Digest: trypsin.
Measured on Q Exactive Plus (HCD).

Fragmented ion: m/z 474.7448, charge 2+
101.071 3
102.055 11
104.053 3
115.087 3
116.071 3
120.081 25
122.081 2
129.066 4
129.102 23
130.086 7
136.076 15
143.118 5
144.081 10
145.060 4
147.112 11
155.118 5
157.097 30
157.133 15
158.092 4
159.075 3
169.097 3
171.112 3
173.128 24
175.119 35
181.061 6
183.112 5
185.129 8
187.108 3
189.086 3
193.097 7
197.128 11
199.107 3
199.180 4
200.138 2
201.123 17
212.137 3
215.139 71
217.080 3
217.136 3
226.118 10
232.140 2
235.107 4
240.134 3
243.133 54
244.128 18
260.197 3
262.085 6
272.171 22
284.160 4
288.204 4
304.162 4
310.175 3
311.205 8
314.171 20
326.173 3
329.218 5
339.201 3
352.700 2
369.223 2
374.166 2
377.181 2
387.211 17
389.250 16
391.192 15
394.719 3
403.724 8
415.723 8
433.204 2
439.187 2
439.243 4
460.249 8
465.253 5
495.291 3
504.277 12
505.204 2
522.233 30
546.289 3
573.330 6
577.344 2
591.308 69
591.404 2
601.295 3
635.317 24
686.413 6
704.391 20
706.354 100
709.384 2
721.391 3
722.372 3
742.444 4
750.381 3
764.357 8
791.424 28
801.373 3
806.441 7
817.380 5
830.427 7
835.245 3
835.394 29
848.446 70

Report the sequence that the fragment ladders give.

Precursor at m/z 474.7448 and 2+, hence neutral mass 947.475 Da.

We read the y series from the C-terminus, starting from water plus a proton (19.018):
y1 175.119: +156.101 = R
y2 304.162: +129.043 = E
y3 391.192: +87.030 = S
y4 522.233: +131.041 = M
y5 635.317: +113.084 = L/I
y6 706.354: +71.037 = A
y7 835.394: +129.040 = E
From: last y ion; to: whole peptide (MH+); difference: 113.09 = L/I

b ions read from the N-terminal end; the starting point is a proton (1.007):
b2 243.133: +242.126 = possibly E + L/I, or K + N (order not shown)
b3 314.171: +71.038 = A

Peptide: LEALMSER | calculated mass: 947.475 Da. The mass differences alone cannot distinguish L from I.

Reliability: 99%
Peak identities: immonium E 102.055 | immonium M 104.053 | y1-NH3 158.092 | y1 175.119 | a2 215.139 | b2 243.133 | y2 304.162 | b3 314.171 | y3-NH3 374.166 | y3 391.192 | y4-NH3 505.204 | y4 522.233 | y5 635.317 | y6 706.354 | y7-H2O 817.380 | y7 835.394